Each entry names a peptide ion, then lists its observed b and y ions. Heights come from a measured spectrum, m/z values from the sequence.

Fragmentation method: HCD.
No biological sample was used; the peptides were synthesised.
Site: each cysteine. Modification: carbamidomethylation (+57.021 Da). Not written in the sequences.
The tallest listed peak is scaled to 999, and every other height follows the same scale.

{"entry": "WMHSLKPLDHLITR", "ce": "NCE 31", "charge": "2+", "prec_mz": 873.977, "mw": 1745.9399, "mzs": [175.119,276.167,455.186,542.218,639.394,646.888,655.302,715.417,754.421,780.938,783.397,867.505,964.557,1092.652,1108.561,1205.736,1292.769,1429.827,1560.868], "intensities": [83,32,313,107,506,45,154,498,34,120,84,25,999,355,85,196,284,74,22], "ion": ["y1","y2","b3","b4","y5","y11++","b5","y12++","y6","y13++","b6","y7","y8","y9","b9","y10","y11","y12","y13"]}

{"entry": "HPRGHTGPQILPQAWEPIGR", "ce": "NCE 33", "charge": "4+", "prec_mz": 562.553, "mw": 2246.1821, "mzs": [175.119,221.642,232.140,235.119,286.164,323.499,345.224,361.193,372.188,379.203,398.888,420.715,431.239,442.277,448.242,473.925,484.744,497.604,527.277,541.286,559.630,571.320,583.819,585.300,597.828,602.645,646.355,686.348,710.384,743.370,745.902,757.399,828.436,838.942,903.463,956.495,968.481,1053.548,1055.569,1081.565,1194.649], "intensities": [50,141,102,23,4,36,61,14,19,21,22,17,17,999,7,8,590,16,317,621,10,300,99,28,626,7,32,10,195,23,229,210,139,47,7,21,9,87,10,14,61], "ion": ["y1","y4++","y2","b2","y5++","b9+++","y3","b10+++","b7++","y6++","b11+++","b8++","b12+++","y4","b4","b13+++","b9++","b14+++","y9++","b10++","b15+++","y5","y10++","b5","b11++","b16+++","b12++","b6","b13++","b7","b14++","y6","y7","b15++","b16++","y8","b9","y9","y19++","b10","b11"]}

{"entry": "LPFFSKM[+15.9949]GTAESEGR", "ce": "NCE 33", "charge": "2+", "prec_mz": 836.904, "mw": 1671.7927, "mzs": [175.119,211.144,232.140,358.213,361.183,448.215,505.281,541.251,577.258,584.767,592.313,648.295,658.301,720.408,731.835,749.342,780.362,806.364,953.399,1081.494,1168.526,1225.592,1315.595,1462.663], "intensities": [117,548,405,420,64,367,238,114,112,137,113,227,266,185,239,189,866,999,492,202,384,29,227,142], "ion": ["y1","b2","y2","b3","y3","y4","b4","y10++","y5","y11++","b5","y6","y12++","b6","y13++","y7","y14++","y8","y9","y10","y11","b11","y12","y13"]}

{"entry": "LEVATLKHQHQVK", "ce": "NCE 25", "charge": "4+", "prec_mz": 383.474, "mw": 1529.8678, "mzs": [147.113,243.134,246.181,256.153,259.477,320.182,342.202,373.552,374.240,388.712,397.232,430.254,452.759,462.261,473.269,509.301,511.299,514.287,559.825,595.344,639.357,644.878,776.416,904.511,1017.595], "intensities": [63,178,34,15,5,18,15,66,34,85,196,234,147,21,74,215,65,15,589,999,66,50,116,20,4], "ion": ["y1","b2","y2","y4++","y6+++","y5++","b3","y9+++","y3","y6++","y10+++","y11+++","y7++","b12+++","y12+++","y8++","y4","b5","y9++","y10++","y5","y11++","y6","y7","y8"]}